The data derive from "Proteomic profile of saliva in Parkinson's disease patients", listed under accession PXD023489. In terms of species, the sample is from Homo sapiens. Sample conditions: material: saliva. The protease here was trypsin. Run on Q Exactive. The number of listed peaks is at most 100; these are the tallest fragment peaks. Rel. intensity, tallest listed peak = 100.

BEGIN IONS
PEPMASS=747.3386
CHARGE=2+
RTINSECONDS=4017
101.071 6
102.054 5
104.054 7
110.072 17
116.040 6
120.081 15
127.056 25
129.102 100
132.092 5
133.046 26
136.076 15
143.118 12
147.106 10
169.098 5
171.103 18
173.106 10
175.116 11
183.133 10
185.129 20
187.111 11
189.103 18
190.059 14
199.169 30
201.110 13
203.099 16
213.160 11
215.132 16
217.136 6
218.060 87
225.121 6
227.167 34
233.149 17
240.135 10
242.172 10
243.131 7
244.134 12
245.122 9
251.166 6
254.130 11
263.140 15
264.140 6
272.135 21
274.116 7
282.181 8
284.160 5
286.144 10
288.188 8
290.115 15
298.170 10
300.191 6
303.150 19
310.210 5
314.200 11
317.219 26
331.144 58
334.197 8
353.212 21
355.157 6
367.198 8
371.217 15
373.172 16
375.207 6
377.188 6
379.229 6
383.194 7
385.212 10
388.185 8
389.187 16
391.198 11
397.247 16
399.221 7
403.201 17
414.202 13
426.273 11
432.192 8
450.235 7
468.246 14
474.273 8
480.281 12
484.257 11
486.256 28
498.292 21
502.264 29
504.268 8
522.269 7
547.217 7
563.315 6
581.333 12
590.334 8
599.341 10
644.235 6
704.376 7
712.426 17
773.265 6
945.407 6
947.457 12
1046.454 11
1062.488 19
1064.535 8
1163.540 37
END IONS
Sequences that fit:
* C(cam)GLTDNENC(cam)LKAV, confident, 99%
Modifications: carbamidomethylation on C1 and carbamidomethylation on C9 | Monoisotopic mass: 1492.6650 Da | Error: -1.6 ppm | Backbone bonds with an ion: 7 of 12 | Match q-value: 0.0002 | From protein: Mucin-5B (MUC5B, Q9HC84) | Organism: Homo sapiens | Neutral mass: 1492.663 Da | Order taken from the database: C1-G2, N6-E7, C9-L10, K11-V13
Peak labels:
- imm(E), 102.054
- b2, 218.060
- y3-NH3, 300.191
- a3, 303.150
- y3, 317.219
- b3, 331.144
- b4, 432.192
- b5, 547.217
- y5, 590.334
- b6-NH3, 644.235
- y6, 704.376
- y8, 947.457
- y9, 1062.488
- y10, 1163.540